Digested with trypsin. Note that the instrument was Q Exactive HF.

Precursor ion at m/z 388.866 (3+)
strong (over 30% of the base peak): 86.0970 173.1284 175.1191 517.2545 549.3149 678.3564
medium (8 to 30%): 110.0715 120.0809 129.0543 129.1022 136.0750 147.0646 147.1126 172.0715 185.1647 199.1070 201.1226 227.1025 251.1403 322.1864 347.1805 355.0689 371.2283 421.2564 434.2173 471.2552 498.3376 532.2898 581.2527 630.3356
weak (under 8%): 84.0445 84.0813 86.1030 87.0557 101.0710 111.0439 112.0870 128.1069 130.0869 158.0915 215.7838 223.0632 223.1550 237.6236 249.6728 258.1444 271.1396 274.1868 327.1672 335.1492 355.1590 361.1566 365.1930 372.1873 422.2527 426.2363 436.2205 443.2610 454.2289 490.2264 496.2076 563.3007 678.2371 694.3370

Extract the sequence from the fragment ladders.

Precursor m/z = 388.866, charge = 3+, neutral mass = 1163.576 Da.

y ladder (C-terminus first), start = water + proton (19.018):
y1 175.1191: +156.1013 = R
y2 335.1492: +160.0301 = C(+57.02)
y3 434.2173: +99.0681 = V
y4 581.2527: +147.0354 = M(+15.99)
y5 694.3370: +113.0843 = L/I
End of the y ladder to MH+: 470.25 = a stretch that the mass alone does not identify

The b ladder begins at 1.007 (a proton) and is read from the N-terminus:
b2 201.1226: +200.1153 = maybe L/I + S, or T + V; order not shown
b3 258.1444: +57.0218 = G
b4 372.1873: +114.0429 = N
b5 471.2552: +99.0679 = V

So far the sequence reads (200.1153 Da)GNVLM[Oxidation]VC[Carbamidomethyl]R, with masses in place of the unread parts. Each L may be isoleucine.

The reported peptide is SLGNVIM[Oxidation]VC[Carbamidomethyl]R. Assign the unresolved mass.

The gap of 200.1153 is SL, calculated 200.116.
Total: 1163.579 Da calculated, 1163.576 Da from the precursor.

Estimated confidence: confident, 99%
Peak annotations: 86.0970 immonium L/I, 87.0557 immonium N, 112.0870 immonium R-NH3, 158.0915 y1-NH3, 173.1284 a2, 175.1191 y1, 201.1226 b2, 258.1444 b3, 271.1396 internal GNV, 335.1492 y2, 355.1590 b4-NH3, 372.1873 b4, 434.2173 y3, 443.2610 a5, 454.2289 y7++, 471.2552 b5, 517.2545 y4-CH4SO, 581.2527 y4, 630.3356 y5-CH4SO, 694.3370 y5